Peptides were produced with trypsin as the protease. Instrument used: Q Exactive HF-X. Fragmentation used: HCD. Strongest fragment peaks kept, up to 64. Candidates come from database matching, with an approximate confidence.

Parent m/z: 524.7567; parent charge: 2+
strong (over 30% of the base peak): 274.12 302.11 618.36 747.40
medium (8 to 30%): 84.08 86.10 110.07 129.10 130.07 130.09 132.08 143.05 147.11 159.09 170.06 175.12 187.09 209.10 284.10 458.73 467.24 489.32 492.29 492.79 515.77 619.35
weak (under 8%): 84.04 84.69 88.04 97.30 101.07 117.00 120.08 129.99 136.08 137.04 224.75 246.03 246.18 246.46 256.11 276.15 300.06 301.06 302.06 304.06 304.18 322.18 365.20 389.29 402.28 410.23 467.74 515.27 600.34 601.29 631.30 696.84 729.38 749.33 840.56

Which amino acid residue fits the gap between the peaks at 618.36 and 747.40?
With a residue mass of 129.04, glutamate (E) matches the gap of 129.04.

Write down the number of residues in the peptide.
The peptide is 8 residues long.

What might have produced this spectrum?
DWEESRVK (99%)

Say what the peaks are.
84.04: E-H2O immonium
84.08: K-NH3 immonium
88.04: a1
129.10: y1-H2O
130.09: y1-NH3
147.11: y1
159.09: W immonium
246.18: y2
274.12: a2
284.10: b2-H2O
302.11: b2
365.20: y6-H2O^2
402.28: y3
458.73: y7-NH3^2
467.24: y7^2
489.32: y4
600.34: y5-H2O
618.36: y5
729.38: y6-H2O
747.40: y6